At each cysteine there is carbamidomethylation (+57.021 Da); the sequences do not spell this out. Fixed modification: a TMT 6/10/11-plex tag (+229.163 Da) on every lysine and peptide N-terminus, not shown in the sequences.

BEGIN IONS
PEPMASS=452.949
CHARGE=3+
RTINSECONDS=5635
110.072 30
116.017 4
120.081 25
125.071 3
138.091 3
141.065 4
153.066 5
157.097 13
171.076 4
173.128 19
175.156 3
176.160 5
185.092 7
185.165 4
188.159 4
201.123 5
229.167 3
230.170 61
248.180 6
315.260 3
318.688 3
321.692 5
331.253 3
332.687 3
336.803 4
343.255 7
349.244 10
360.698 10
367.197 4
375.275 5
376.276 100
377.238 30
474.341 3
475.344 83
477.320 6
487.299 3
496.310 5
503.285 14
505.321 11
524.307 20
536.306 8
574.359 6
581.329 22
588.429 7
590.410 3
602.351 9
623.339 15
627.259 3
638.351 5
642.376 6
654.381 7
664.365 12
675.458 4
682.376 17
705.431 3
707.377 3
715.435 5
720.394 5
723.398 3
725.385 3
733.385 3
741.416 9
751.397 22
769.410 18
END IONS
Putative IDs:
1) FFGTSIVK - 99%
Chemical formula: C60[13C]8H107N11[15N]2O15 | Bonds covered: 7 of 7 | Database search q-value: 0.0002 | Precursor neutral mass: 1355.825 Da
Interpreted peaks: 120.081 (imm(F)); 173.128 (int(SI-CO)); 201.123 (int(SI)); 230.170 (whole tag); 349.244 (a1); 376.276 (y1); 377.238 (b1); 475.344 (y2); 496.310 (a2); 524.307 (b2); 581.329 (b3); 588.429 (y3); 654.381 (a4); 664.365 (b4-H2O); 675.458 (y4); 682.376 (b4); 741.416 (a5); 751.397 (b5-H2O); 769.410 (b5)

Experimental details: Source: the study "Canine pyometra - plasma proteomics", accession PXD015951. Sample species: Canis lupus familiaris. Experimental condition: material: blood plasma. Digestion was done with trypsin. Spectra from Q Exactive Plus.